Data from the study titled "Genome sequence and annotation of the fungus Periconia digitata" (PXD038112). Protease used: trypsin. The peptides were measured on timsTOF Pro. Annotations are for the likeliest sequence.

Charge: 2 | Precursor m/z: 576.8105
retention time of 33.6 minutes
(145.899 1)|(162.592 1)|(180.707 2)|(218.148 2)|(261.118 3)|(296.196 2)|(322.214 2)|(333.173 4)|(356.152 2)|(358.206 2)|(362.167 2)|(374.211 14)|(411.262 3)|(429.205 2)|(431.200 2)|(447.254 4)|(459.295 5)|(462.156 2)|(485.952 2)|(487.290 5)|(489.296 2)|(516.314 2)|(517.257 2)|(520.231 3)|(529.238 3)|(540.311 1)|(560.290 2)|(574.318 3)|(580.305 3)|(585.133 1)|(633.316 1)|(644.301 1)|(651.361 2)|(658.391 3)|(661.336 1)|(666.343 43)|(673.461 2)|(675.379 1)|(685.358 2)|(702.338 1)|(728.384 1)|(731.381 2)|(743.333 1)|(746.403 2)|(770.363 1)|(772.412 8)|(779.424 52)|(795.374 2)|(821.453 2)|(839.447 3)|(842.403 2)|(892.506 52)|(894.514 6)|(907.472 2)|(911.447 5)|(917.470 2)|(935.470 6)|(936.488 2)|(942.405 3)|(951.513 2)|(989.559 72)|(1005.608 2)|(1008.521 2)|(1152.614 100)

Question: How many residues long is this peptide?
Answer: 10 amino acid residues.

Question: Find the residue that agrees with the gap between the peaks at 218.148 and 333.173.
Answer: The two peaks differ by 115.025; this matches aspartate (D), residue mass 115.027.

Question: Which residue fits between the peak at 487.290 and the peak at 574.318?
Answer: It works out to 87.028, which fits serine (S) (residue mass 87.032).

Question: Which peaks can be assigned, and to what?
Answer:
* 218.15 = y2+
* 333.17 = y3+
* 666.34 = y6+
* 779.42 = y7+
* 892.51 = y8+
* 989.56 = y9+
* 261.12 = b2+
* 374.21 = b3+
* 487.29 = b4+
* 574.32 = b5+
* 935.47 = b8+
* 917.47 = b8-H2O+
* 459.30 = a4+
* 1152.61 = prec+
* 362.17 = int FVD
* 447.25 = int ISFV

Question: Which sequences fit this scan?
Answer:
1) YPLISFVDAK (prob. 0.99)

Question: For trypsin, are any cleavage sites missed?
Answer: No missed cleavages.

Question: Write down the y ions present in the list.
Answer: y2, y3, y6, y7, y8 and y9.

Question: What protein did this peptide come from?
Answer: FAD/NAD(P)-binding domain-containing protein (PDIGIT_LOCUS473, A0A9W4XD49), residues 76 to 85.